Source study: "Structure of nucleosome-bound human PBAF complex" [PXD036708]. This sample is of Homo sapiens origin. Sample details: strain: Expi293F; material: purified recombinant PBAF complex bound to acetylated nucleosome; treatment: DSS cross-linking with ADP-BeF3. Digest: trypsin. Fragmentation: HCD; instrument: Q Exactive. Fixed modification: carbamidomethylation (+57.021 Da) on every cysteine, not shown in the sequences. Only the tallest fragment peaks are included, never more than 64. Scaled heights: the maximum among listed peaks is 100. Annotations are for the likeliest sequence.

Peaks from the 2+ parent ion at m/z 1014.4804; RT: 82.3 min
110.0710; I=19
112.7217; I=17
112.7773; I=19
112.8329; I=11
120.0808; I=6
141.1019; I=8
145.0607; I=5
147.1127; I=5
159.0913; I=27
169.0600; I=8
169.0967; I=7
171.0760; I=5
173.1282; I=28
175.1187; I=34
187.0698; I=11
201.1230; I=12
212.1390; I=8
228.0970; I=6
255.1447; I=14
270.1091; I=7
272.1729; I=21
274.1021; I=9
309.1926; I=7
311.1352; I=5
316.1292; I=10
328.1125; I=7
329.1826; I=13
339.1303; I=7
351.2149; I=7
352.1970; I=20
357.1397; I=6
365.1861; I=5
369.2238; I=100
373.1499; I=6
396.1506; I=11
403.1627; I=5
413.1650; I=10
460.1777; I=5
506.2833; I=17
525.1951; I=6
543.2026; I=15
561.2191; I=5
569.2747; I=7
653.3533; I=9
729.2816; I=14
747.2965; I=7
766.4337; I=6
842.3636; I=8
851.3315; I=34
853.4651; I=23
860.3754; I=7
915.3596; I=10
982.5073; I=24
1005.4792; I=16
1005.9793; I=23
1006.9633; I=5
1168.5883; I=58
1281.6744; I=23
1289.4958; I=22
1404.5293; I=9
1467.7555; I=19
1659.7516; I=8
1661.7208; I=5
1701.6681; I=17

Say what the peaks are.
y1 = 175.1187, y2 = 272.1729, y3 = 369.2238, y4 = 506.2833, y5 = 653.3533, y6 = 766.4337, y7 = 853.4651, y8 = 982.5073, y9 = 1168.5883, y10 = 1281.6744, y11 = 1467.7555, b2 = 187.0698, b6 = 561.2191, b7 = 747.2965, b8 = 860.3754, b14 = 1659.7516, y2-NH3 = 255.1447, y3-H2O = 351.2149, y3-NH3 = 352.1970, b2-H2O = 169.0600, b3-H2O = 270.1091, b4-H2O = 357.1397, b6-H2O = 543.2026, b7-H2O = 729.2816, b8-H2O = 842.3636, parent-H2O^2 = 1005.4792, parent-NH3^2 = 1005.9793, internal SG = 145.0607, internal SL-CO = 173.1282, internal SL = 201.1230, internal SGE = 274.1021, internal EW = 316.1292, internal GEW = 373.1499, internal WES = 403.1627, immonium H = 110.0710, immonium F = 120.0808, immonium W = 159.0913

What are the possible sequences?
EGTSGEWIWESLFHPPR
P(correct): 99%